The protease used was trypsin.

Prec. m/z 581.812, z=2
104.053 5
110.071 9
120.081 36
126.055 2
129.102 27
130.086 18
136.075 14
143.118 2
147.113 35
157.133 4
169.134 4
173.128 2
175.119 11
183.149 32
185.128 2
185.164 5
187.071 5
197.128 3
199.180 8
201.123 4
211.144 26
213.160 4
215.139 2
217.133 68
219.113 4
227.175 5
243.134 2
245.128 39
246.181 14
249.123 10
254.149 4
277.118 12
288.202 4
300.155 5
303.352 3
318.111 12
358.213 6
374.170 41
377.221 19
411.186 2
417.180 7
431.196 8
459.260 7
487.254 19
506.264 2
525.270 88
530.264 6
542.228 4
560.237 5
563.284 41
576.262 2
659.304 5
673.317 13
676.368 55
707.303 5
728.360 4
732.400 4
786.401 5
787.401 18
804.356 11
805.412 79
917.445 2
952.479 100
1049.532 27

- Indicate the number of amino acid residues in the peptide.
  10 residues in total.

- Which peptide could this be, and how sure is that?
  LPFEIGEMVK
ID confidence: confident

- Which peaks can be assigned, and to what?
  104.05: imm(M); 120.08: imm(F); 129.10: y1-H2O; 130.09: y1-NH3; 147.11: y1; 183.15: a2; 187.07: int(GE); 211.14: b2; 215.14: int(EI-CO); 217.13: int(PF-CO); 243.13: int(EI); 245.13: int(PF); 246.18: y2; 249.12: int(FE-CO); 277.12: int(FE); 300.16: int(EIG); 318.11: int(GEM); 358.21: b3; 374.17: int(PFE); 377.22: y3; 417.18: int(GEMV); 431.20: int(IGEM); 459.26: a4; 487.25: b4; 506.26: y4; 525.27: y9²⁺; 563.28: y5; 673.32: int(PFEIGE); 676.37: y6; 786.40: b7; 787.40: y7-H2O; 805.41: y7; 917.45: b8; 952.48: y8; 1049.53: y9

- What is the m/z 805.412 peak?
  The peak at m/z 805.412 is y7: the last 7 residues (EIGEMVK), charge 1+.

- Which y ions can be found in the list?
  y1, y2, y3, y4, y5, y6, y7, y8 and y9.

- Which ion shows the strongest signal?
  The m/z 952.479 peak is y8, meaning the last 8 residues (FEIGEMVK), charge 1+.

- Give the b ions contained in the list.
  b2, b3, b4, b7 and b8.